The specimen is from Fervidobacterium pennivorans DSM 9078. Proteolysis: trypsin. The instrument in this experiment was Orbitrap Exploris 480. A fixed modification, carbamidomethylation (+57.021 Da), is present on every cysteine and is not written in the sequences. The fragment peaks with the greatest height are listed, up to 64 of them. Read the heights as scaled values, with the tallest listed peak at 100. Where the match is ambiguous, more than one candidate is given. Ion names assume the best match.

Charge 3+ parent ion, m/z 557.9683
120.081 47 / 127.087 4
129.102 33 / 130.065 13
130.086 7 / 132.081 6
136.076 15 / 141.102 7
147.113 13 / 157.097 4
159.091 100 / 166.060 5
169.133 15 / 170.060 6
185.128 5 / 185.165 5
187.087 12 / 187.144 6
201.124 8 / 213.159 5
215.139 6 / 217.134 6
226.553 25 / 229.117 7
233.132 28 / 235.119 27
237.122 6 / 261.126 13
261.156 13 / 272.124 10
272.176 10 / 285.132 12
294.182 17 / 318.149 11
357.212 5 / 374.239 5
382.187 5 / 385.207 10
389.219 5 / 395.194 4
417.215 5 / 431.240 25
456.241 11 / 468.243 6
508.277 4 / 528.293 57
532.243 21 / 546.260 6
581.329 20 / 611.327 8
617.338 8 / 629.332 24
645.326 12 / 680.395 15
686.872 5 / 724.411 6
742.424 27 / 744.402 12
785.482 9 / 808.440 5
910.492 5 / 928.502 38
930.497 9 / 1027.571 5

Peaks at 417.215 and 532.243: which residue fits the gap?
The step is 115.028; aspartate (D) has residue mass 115.027 and matches it.

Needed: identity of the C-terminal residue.
K, that is, lysine.

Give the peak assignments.
147.11 = y1; 294.18 = y2; 431.24 = y3; 528.29 = y4; 742.42 = y6; 928.50 = y7; 1027.57 = y8; 261.13 = b2; 318.15 = b3; 417.22 = b4; 532.24 = b5; 645.33 = b6; 744.40 = b7; 129.10 = y1-H2O; 130.09 = y1-NH3; 611.33 = y5-H2O; 724.41 = y6-H2O; 910.49 = y7-H2O; 456.24 = y7-NH3++; 468.24 = b5-CH4SO; 581.33 = b6-CH4SO; 680.40 = b7-CH4SO; 233.13 = a2; 389.22 = a4; 157.10 = internal GV; 185.17 = internal LV-CO; 187.14 = internal LT-CO; 201.12 = internal DL-CO; 213.16 = internal LV; 215.14 = internal LT; 229.12 = internal DL; 235.12 = internal PH; 272.12 = internal GVD; 285.13 = internal HF; 382.19 = internal PHF; 385.21 = internal LGVD; 120.08 = imm F; 159.09 = imm W

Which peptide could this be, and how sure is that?
M(+15.99)LGVDLVWLTPHFK
Estimated confidence: firm, 99%
Other candidates: -